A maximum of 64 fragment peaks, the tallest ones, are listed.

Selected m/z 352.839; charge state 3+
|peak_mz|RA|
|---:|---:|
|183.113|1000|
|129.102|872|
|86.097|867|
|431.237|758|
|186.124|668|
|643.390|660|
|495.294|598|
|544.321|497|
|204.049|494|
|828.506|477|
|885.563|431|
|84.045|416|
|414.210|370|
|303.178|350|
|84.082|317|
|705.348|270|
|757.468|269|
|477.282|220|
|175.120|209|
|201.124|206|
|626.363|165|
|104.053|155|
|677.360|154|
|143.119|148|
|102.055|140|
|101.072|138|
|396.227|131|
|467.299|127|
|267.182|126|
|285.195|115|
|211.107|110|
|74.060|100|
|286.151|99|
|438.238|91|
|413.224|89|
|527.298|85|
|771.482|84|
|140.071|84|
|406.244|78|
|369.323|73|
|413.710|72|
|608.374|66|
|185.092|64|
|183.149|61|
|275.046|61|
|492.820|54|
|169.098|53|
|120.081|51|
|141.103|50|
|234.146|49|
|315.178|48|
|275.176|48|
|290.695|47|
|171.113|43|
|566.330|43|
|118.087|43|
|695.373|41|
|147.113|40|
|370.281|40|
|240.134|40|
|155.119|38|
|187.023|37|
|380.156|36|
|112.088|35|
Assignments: y(1) +K at 147.11; y(1)(2+) at 74.06; y(2) +S at 234.15; y(4) +GF at 438.24; y(5) +K at 566.33; y(6) +E at 695.37; y(7)(2+) +M at 413.71; y(1)-H2O at 129.10; y(4)-NH3(2+) at 211.11; y(6)-H2O at 677.36; a(1) at 102.06; immonium E-H2O at 84.05; immonium K-NH3 at 84.08; immonium M at 104.05; immonium F at 120.08
Peptide matches:
  ETMEKGFSK (confidence 90%)
Calculated mass: 1055.4957 Da
Share of listed intensity explained: 20%
Cleavages seen: 6 of 8
Protein match: Ubiquitin-like protein 4A (UBL4A, P11441)
Position in protein: 149-157
Organism: Homo sapiens
Order not shown by the fragments: E1-T2, G6-F7

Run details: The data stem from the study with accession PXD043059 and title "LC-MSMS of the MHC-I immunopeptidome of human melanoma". Species: Homo sapiens. No protease digestion was performed before the peptides were measured. Spectra were acquired on orbitrap.